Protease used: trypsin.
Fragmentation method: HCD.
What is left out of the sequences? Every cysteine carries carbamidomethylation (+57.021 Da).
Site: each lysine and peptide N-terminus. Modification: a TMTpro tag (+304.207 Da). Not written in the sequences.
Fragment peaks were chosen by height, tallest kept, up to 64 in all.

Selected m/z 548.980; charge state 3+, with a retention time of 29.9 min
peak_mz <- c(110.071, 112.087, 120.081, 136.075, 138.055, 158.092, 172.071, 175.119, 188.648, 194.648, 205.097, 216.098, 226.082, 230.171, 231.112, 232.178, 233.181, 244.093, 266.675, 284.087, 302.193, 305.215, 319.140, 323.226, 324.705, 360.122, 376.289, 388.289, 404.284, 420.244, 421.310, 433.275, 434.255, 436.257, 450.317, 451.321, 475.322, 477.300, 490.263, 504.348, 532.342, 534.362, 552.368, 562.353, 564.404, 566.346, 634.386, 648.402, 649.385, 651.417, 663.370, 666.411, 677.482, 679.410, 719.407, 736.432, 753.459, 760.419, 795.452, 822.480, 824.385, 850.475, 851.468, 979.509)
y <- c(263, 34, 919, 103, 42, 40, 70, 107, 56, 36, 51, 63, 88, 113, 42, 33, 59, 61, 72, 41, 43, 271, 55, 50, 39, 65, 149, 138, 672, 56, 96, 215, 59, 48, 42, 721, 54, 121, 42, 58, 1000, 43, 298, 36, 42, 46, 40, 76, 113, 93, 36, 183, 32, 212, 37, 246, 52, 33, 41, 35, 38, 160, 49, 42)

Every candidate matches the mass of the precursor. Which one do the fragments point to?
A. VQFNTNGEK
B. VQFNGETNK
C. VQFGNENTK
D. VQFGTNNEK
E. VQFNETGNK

Pick C, VQFGNENTK. The counts of b and y ions that match are 4 for A, 8 for B, 10 for C, 5 for D and 4 for E.

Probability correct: 99%
Fragment assignments:
m/z 120.081: immonium F
m/z 172.071: internal GN
m/z 205.097: internal FG
m/z 216.098: internal NT
m/z 226.082: internal NE-H2O
m/z 244.093: internal NE
m/z 305.215: tag ion
m/z 319.140: internal FGN
m/z 324.705: y3-H2O^2+
m/z 376.289: a1
m/z 404.284: b1
m/z 451.321: y1
m/z 504.348: a2
m/z 532.342: b2
m/z 534.362: y2-H2O
m/z 552.368: y2
m/z 648.402: y3-H2O
m/z 649.385: y3-NH3
m/z 651.417: a3
m/z 666.411: y3
m/z 679.410: b3
m/z 719.407: b4-NH3
m/z 736.432: b4
m/z 795.452: y4
m/z 822.480: a5
m/z 850.475: b5
m/z 979.509: b6